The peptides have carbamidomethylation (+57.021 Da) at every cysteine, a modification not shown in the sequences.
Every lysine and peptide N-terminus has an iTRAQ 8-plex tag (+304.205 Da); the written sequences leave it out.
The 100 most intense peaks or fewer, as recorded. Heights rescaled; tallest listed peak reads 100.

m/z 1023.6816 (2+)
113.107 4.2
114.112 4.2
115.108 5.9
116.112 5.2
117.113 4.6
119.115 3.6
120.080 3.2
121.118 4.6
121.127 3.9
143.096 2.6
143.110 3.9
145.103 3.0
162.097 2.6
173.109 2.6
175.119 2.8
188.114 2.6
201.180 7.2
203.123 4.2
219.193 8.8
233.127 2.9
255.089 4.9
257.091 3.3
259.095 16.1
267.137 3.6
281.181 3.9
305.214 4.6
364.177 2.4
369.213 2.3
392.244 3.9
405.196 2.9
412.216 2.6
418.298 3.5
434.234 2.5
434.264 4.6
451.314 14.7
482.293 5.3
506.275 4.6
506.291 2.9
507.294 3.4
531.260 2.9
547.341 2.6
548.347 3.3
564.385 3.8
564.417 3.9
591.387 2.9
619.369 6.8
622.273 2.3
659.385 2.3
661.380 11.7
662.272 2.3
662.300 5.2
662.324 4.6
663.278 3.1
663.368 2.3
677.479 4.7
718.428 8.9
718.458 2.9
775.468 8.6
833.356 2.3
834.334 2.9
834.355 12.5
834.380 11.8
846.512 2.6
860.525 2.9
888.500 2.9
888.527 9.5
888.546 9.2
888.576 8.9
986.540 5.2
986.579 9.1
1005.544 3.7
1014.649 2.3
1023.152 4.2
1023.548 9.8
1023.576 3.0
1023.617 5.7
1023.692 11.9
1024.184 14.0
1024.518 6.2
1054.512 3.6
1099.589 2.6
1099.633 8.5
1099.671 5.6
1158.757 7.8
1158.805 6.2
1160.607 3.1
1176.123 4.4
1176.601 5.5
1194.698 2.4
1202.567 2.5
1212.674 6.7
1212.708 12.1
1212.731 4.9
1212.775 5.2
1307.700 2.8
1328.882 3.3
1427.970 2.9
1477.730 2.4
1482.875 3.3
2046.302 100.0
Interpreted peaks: 113.107 reporter | 114.112 reporter | 115.108 reporter | 116.112 reporter | 117.113 reporter | 119.115 reporter | 121.118 reporter | 305.214 intact tag | 392.244 b1 | 451.314 y1 | 506.291 b2 | 591.387 a3 | 619.369 b3 | 677.479 y3 | 718.428 b4 | 775.468 b5 | 888.546 b6 | 1014.649 precursor-18^2 | 1158.757 y8 | 1328.882 y10 | 1427.970 y11 | 2046.302 precursor
Rank 1: SNIVGLPASLLLLK
Estimated confidence: almost certain, 99%
Competing matches: none
Chemical formula: C81[13C]14H168N22[15N]2O24
Error: +20.2 ppm
Share of listed intensity explained: 36%
Bonds covered: 8 of 13
Order taken from the database: P7-L11

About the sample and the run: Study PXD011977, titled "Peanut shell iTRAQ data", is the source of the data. Taxonomy: Arachis hypogaea. Sample conditions: run type: fraction series; material: shell; extract: high-pH reversed-phase peptide fraction; itraq channels: mixed treatment conditions. Digestion was done with trypsin. For these measurements the instrument was TripleTOF 5600.